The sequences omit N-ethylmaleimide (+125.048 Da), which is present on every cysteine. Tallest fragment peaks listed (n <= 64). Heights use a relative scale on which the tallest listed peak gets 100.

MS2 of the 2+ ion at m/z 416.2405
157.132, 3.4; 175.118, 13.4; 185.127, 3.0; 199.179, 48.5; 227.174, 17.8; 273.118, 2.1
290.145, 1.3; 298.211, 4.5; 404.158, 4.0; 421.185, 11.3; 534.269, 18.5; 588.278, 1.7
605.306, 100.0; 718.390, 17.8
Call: LLALMDR [high, 99%]
PTMs: none
Calculated monoisotopic mass: 830.4684 Da
Mass error: -2.4 ppm
Intensity explained: 100%
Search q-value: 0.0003
Residues the ladder does not order: none
Ion assignments: 175.118 [y1 +R]; 290.145 [y2 +D]; 421.185 [y3 +M]; 534.269 [y4 +L]; 605.306 [y5 +A]; 718.390 [y6 +L]; 227.174 [b2 +LL]; 298.211 [b3 +A]; 273.118 [y2-17]; 404.158 [y3-17]; 588.278 [y5-17]; 199.179 [a2]; 157.132 [internal LA-28]; 185.127 [internal LA]

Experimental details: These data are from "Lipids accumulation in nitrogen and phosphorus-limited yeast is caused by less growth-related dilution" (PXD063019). Species in the dataset: Yarrowia lipolytica and Rhodotorula toruloides. The sample: strain: IFO0880; material: cells; method: label-free data-dependent acquisition, Orbitrap Fusion Lumos. The protease used was trypsin. Ion dissociation was performed by HCD.